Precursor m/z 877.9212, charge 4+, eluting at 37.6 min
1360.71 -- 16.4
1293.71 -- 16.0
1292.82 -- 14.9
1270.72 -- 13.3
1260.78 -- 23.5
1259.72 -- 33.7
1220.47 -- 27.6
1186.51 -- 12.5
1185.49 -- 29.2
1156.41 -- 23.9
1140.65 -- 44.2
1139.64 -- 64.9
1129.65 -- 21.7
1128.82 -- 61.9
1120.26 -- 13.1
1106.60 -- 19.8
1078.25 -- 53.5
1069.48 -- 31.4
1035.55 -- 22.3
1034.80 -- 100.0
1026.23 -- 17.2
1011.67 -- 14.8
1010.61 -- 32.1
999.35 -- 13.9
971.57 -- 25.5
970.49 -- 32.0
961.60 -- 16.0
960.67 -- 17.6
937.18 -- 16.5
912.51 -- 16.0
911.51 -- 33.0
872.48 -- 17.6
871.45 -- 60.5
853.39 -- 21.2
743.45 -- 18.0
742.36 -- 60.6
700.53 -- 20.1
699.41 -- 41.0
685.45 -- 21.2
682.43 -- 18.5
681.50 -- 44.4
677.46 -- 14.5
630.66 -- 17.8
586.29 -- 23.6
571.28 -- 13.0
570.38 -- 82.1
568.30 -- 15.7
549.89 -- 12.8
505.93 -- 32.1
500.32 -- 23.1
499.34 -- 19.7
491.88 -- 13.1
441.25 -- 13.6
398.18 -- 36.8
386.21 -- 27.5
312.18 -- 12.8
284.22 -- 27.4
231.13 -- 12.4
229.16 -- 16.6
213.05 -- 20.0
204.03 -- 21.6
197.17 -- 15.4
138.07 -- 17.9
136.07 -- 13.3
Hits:
1. TFHLSLPDVELTSPVSSHAEYQVVEGDGDGGHK selected as M+1, moderate
2. TFHLSLPDVELTSPVSSHAEYQ[Deamidated]VVEGDGDGGHK, very weak
Precursor neutral mass: 3507.656 Da (M+1 peak)
What each peak is for the leading candidate: 1034.80 -> y20(2+), 570.38 -> y6, 1139.64 -> b10, 1128.82 -> y22(2+), 742.36 -> y8, 871.45 -> y9, 1078.25 -> y21(2+), 1140.65 -> b10+i, 699.41 -> b6, 398.18 -> y4, 911.51 -> b8, 505.93 -> b9(2+), 1010.61 -> b9, 970.49 -> y10, 1069.48 -> y11, 1185.49 -> y23(2+), 1220.47 -> b22(2+), 386.21 -> b3, 284.22 -> y2, 1156.41 -> b21(2+), 586.29 -> b5, 685.45 -> y7, 853.39 -> y9-H2O, 700.53 -> b6+i, 499.34 -> b4, 743.45 -> y8+i, 872.48 -> y9+i, 1360.71 -> y13, 912.51 -> b8+i, 568.30 -> b5-H2O, 1011.67 -> b9+i, 677.46 -> b12(2+), 999.35 -> b28(3+), 136.07 -> imm Y, 571.28 -> y6+i, 231.13 -> b2-H2O

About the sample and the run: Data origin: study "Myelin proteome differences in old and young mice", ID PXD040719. In terms of species, the sample is from Mus musculus. Peptides were generated by digestion with trypsin. Instrument: Orbitrap Fusion Lumos; fragmentation: HCD. Fragment tolerance: 0.5 m/z.